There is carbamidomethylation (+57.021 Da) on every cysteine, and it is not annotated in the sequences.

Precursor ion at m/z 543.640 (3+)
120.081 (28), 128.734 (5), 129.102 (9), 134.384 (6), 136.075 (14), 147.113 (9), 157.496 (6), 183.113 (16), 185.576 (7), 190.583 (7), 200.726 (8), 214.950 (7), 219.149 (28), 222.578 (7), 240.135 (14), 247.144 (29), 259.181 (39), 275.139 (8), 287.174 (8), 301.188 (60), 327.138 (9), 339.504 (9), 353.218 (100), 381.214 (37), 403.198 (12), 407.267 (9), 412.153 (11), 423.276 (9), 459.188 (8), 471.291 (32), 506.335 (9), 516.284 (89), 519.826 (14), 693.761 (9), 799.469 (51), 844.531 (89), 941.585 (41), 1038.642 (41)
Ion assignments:
120.081 → immonium F
129.102 → y1-H2O
147.113 → y1
219.149 → a2
247.144 → b2
407.267 → y3
471.291 → y8^2
506.335 → y4
519.826 → y9^2
844.531 → y7
941.585 → y8
1038.642 → y9
ID: VFESQPPPQLVFLK
Confidence: 99%
Explained intensity: 38%; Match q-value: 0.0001; Source protein: Poly [ADP-ribose] polymerase (LOC113495048, A0A7E5VMM1); Taxon: Trichoplusia ni; Measured neutral mass: 1627.898 Da

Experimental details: The study covers Spodoptera frugiperda and Trichoplusia ni. Recorded for this sample: strain: High Five; material: cells; extract: tryptic peptides, high pH reversed-phase prefractionated; method: MaxQuant Andromeda peak list, HCD FTMS. The sample was digested using trypsin. Note that fragments of known charge are reported as if singly charged.